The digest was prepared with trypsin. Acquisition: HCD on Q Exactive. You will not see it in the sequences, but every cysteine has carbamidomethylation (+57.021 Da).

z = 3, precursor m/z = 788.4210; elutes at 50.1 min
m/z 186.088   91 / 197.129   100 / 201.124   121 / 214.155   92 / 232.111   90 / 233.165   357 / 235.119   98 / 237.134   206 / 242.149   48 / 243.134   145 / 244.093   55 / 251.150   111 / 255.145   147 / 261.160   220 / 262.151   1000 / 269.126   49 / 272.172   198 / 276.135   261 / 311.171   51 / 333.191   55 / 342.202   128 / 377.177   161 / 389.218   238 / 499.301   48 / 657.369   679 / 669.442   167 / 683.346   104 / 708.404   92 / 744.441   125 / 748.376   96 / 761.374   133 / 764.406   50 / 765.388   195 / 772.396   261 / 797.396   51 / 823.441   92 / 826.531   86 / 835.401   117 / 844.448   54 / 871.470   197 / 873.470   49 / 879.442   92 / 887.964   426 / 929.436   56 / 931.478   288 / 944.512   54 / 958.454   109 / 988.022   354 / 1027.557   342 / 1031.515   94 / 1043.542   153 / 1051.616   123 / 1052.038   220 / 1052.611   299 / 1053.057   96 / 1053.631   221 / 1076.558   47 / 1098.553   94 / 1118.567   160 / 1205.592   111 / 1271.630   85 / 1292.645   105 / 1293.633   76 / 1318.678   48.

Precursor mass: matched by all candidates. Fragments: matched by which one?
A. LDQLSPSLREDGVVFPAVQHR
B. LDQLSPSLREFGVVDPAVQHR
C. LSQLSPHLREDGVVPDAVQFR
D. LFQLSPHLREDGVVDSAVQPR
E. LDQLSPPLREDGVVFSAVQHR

D fits best. Looking at matched b and y ions, we get 1 for A, 0 for B, 1 for C, 13 for D and 1 for E.

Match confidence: high
Fragment matches:
ion	m/z
y6	657.369
y16++	887.964
a2	233.165
y18++	988.022
y10	1027.557
y17++	931.478
FQ internal	276.135
y7	772.396
b3	389.218
b2	261.160
y2	272.172
y8	871.470
y19-NH3++	1043.542
y2-NH3	255.145
LS internal	201.124
HL internal	251.150
PH internal	235.119
PHLRED internal	748.376
b7	823.441
y16-NH3++	879.442
QL-CO internal	214.155
y12	1271.630
b11-H2O	1318.678
y4	499.301
QL internal	242.149